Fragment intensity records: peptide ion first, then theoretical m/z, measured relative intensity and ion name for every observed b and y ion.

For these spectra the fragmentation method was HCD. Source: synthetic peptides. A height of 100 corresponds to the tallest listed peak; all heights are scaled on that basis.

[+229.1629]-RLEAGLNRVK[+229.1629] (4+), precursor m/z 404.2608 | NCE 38
• 193.639 / 23 b1++
• 211.153 / 2 y3+++
• 250.181 / 2 b2++
• 314.703 / 26 b3++
• 316.226 / 3 y3++
• 350.221 / 5 b4++
• 373.248 / 14 y4++
• 376.276 / 100 y1
• 378.732 / 51 b5++
• 380.566 / 18 b8+++
• 386.271 / 6 b1
• 413.589 / 2 b9+++
• 429.790 / 11 y5++
• 435.274 / 29 b6++
• 458.301 / 60 y6++
• 475.344 / 38 y2
• 492.295 / 34 b7++
• 493.819 / 60 y7++
• 558.340 / 21 y8++
• 570.346 / 1 b8++
• 614.882 / 12 y9++
• 619.880 / 2 b9++
• 756.457 / 10 b5
• 869.541 / 2 b6
• 983.584 / 3 b7

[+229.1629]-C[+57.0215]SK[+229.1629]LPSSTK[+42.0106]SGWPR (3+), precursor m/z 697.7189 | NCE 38
• 175.119 / 49 y1
• 272.172 / 44 y2
• 390.201 / 36 b1
• 417.749 / 88 b3++
• 474.291 / 92 b4++
• 477.233 / 13 b2
• 515.273 / 14 y4
• 566.333 / 26 b6++
• 602.305 / 19 y5
• 609.849 / 21 b7++
• 660.373 / 28 b8++
• 745.426 / 32 b9++
• 772.410 / 16 y6
• 788.942 / 31 b10++
• 807.962 / 8 y12++
• 817.453 / 54 b11++
• 834.491 / 9 b3
• 851.478 / 31 y13++
• 873.458 / 17 y7
• 910.492 / 14 b12++
• 947.575 / 17 b4
• 959.019 / 25 b13++
• 960.490 / 31 y8
• 1047.522 / 18 y9
• 1144.575 / 100 y10
• 1257.659 / 12 y11

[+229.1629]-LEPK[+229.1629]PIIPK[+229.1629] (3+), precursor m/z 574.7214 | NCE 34
• 237.168 / 4 y2++
• 343.254 / 18 b1
• 376.276 / 7 y1
• 398.778 / 1 y5++
• 463.807 / 65 b4++
• 472.297 / 46 b2
• 473.328 / 100 y2
• 512.334 / 4 b5++
• 568.876 / 49 b6++
• 577.407 / 3 y6++
• 586.413 / 14 y3
• 625.418 / 61 b7++
• 625.934 / 88 y7++
• 690.455 / 13 y8++
• 699.497 / 1 y4
• 796.549 / 17 y5
• 926.608 / 2 b4
• 1136.744 / 2 b6
• 1249.828 / 3 b7
• 1250.860 / 2 y7

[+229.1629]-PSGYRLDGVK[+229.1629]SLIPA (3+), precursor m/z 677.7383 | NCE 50
• 187.108 / 100 y2
• 395.724 / 10 b5++
• 414.255 / 13 b2
• 471.276 / 37 b3
• 509.780 / 36 b7++
• 538.290 / 7 b8++
• 634.340 / 19 b4
• 766.453 / 8 b10++
• 790.441 / 7 b5
• 1018.552 / 14 b7
• 1174.642 / 7 b9

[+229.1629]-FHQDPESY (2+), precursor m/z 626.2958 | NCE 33
• 182.081 / 12 y1
• 269.113 / 15 y2
• 377.239 / 10 b1
• 379.195 / 89 b4++
• 427.722 / 21 b5++
• 492.243 / 56 b6++
• 495.209 / 28 y4
• 514.298 / 25 b2
• 535.759 / 26 b7++
• 642.356 / 24 b3
• 757.383 / 100 b4
• 983.478 / 10 b6

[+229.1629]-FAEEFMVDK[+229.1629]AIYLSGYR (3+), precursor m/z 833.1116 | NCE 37
• 175.119 / 100 y1
• 377.239 / 64 b1
• 395.204 / 16 y3
• 448.276 / 31 b2
• 482.236 / 19 y4
• 577.318 / 43 b3
• 595.320 / 20 y5
• 650.385 / 92 y9++
• 706.361 / 60 b4
• 707.898 / 7 y10++
• 758.383 / 33 y6
• 778.415 / 25 b9++
• 813.934 / 55 b10++
• 822.953 / 11 y12++
• 853.429 / 69 b5
• 870.476 / 26 b11++
• 871.467 / 40 y7
• 896.487 / 15 y13++
• 942.504 / 34 y8
• 952.007 / 20 b12++
• 961.008 / 14 y14++
• 984.470 / 36 b6
• 1025.529 / 10 y15++
• 1061.048 / 22 y16++
• 1083.538 / 23 b7
• 1162.108 / 20 b16++
• 1198.565 / 41 b8
• 1299.762 / 18 y9

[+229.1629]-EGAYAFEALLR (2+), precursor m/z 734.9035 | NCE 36
• 175.119 / 100 y1
• 288.203 / 7 y2
• 359.213 / 47 b1
• 416.234 / 20 b2
• 472.324 / 67 y4
• 487.271 / 33 b3
• 650.335 / 33 b4
• 721.372 / 80 b5
• 748.435 / 7 y6
• 819.472 / 13 y7
• 868.440 / 33 b6
• 982.536 / 13 y8
• 997.483 / 40 b7
• 1053.573 / 7 y9
• 1068.520 / 40 b8
• 1110.594 / 33 y10
• 1181.604 / 20 b9
• 1294.688 / 7 b10

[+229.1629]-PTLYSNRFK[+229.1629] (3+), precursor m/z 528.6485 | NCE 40
• 262.176 / 6 y2++
• 340.226 / 6 y3++
• 376.276 / 100 y1
• 428.271 / 61 b2
• 440.764 / 11 y5++
• 522.295 / 14 y6++
• 523.344 / 94 y2
• 531.301 / 16 b7++
• 541.355 / 95 b3
• 578.837 / 14 y7++
• 629.361 / 14 y8++
• 704.418 / 39 b4
• 791.450 / 16 b5
• 880.520 / 14 y5
• 905.493 / 11 b6
• 1043.583 / 12 y6
• 1257.715 / 6 y8

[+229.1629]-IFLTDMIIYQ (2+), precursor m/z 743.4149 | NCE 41
• 147.076 / 40 y1
• 310.140 / 19 y2
• 343.254 / 19 b1
• 490.323 / 20 b2
• 603.407 / 13 b3
• 704.454 / 6 b4
• 819.481 / 100 b5
• 950.522 / 34 b6
• 1063.606 / 7 b7

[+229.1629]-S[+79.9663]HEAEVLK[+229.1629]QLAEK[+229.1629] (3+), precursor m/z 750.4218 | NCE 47
• 332.139 / 6 b3++
• 367.657 / 3 b4++
• 376.276 / 100 y1
• 397.169 / 18 b1
• 432.179 / 5 b5++
• 505.318 / 51 y2
• 576.355 / 68 y3
• 587.882 / 11 y6++
• 644.424 / 7 y7++
• 689.440 / 44 y4
• 693.958 / 7 y8++
• 758.479 / 5 y9++
• 793.998 / 10 y10++
• 817.498 / 29 y5
• 1174.756 / 7 y6

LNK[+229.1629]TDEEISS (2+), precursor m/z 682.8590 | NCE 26
• 106.050 / 1 y1
• 193.082 / 16 y2
• 228.134 / 3 b2
• 306.166 / 8 y3
• 401.237 / 4 b5++
• 435.209 / 2 y4
• 465.758 / 6 b6++
• 530.280 / 100 b7++
• 569.295 / 5 y8++
• 585.392 / 9 b3
• 586.822 / 64 b8++
• 630.338 / 37 b9++
• 686.440 / 4 b4
• 801.467 / 10 b5
• 930.509 / 9 b6
• 1059.552 / 34 b7
• 1137.584 / 2 y8
• 1172.636 / 8 b8

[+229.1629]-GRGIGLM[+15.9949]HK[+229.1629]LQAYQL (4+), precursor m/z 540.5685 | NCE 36
• 132.102 / 20 y1
• 222.150 / 2 b2++
• 260.160 / 8 y2
• 335.714 / 2 b5++
• 356.538 / 16 b8+++
• 392.256 / 7 b6++
• 423.224 / 2 y3
• 465.773 / 17 b7++
• 475.624 / 48 b9+++
• 513.318 / 47 b10+++
• 556.004 / 96 b11+++
• 579.683 / 100 b12+++
• 634.038 / 46 b13+++
• 676.724 / 11 b14+++

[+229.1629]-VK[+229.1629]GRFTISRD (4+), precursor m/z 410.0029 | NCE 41
• 134.045 / 13 y1
• 290.146 / 9 y2
• 300.545 / 28 b4+++
• 329.239 / 28 b1
• 343.752 / 41 b2++
• 372.263 / 37 b3++
• 377.178 / 100 y3
• 383.250 / 14 b6+++
• 436.924 / 11 y9+++
• 449.955 / 34 b8+++
• 490.262 / 83 y4
• 574.371 / 4 b6++
• 591.310 / 53 y5
• 654.883 / 9 y9++
• 738.378 / 32 y6

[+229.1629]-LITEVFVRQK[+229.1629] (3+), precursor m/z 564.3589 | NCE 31
• 330.721 / 2 y3++
• 343.254 / 17 b1
• 376.276 / 22 y1
• 380.256 / 5 y4++
• 453.790 / 3 y5++
• 456.338 / 10 b2
• 503.324 / 100 y6++
• 504.334 / 38 y2
• 557.386 / 7 b3
• 567.845 / 3 y7++
• 594.371 / 21 b8++
• 618.369 / 16 y8++
• 658.400 / 9 b9++
• 674.911 / 43 y9++
• 686.429 / 57 b4
• 785.497 / 34 b5
• 906.572 / 2 y5
• 932.565 / 22 b6
• 1031.634 / 3 b7